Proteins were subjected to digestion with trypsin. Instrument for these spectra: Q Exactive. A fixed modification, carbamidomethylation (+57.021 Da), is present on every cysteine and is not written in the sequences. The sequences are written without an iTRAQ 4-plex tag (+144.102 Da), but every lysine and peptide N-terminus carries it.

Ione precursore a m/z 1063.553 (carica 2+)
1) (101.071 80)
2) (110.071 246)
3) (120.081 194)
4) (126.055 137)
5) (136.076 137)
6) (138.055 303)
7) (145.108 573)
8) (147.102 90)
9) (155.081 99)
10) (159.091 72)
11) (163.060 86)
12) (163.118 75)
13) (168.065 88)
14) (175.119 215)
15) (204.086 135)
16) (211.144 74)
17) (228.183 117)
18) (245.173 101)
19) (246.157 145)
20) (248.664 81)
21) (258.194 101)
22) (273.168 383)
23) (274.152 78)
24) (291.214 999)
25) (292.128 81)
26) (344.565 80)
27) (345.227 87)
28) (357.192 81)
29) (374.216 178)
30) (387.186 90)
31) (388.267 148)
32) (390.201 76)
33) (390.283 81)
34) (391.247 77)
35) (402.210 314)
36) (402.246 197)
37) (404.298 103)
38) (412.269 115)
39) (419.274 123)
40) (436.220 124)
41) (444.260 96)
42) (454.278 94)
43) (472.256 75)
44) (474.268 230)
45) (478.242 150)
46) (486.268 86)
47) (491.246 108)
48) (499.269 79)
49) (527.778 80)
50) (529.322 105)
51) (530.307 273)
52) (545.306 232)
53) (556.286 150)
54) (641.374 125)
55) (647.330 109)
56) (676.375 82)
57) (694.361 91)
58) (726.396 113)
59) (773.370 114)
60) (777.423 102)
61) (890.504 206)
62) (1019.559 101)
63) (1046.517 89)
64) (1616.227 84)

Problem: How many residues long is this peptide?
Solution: It has 16 residues.

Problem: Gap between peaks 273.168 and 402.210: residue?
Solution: gap=129.042; residue=glutamate (E); residue mass=129.043

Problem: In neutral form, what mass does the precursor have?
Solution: M = (m/z − 1.00728) × 2 = 2125.091 Da.

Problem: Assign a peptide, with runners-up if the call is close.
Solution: QEPGLGFSFELTEQQK - near certain

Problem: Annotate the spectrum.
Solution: 291.214: y1+ +K, 419.274: y2+ +Q, 676.375: y4+ +EQ, 777.423: y5+ +T, 890.504: y6+ +L, 1019.559: y7+ +E, 273.168: b1+ +Q, 402.210: b2+ +E, 499.269: b3+ +P, 556.286: b4+ +G, 726.396: b6+ +LG, 402.246: y2-NH3+, 529.322: y3-H2O+, 530.307: y3-NH3+, 245.173: a1+, 374.216: a2+, 292.128: internal-GFS, 390.201: internal-FEL, 472.256: internal-PGLGF, 101.071: immonium Q, 120.081: immonium F, 145.108: whole tag

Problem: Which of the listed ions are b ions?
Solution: b1, b2, b3, b4 and b6.

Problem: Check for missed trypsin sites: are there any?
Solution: No missed cleavages.

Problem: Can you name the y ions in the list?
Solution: y1, y2, y4, y5, y6 and y7.

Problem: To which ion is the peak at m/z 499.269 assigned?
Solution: That's b3+ at m/z 499.269, in other words the first 3 residues (QEP), charge 1+.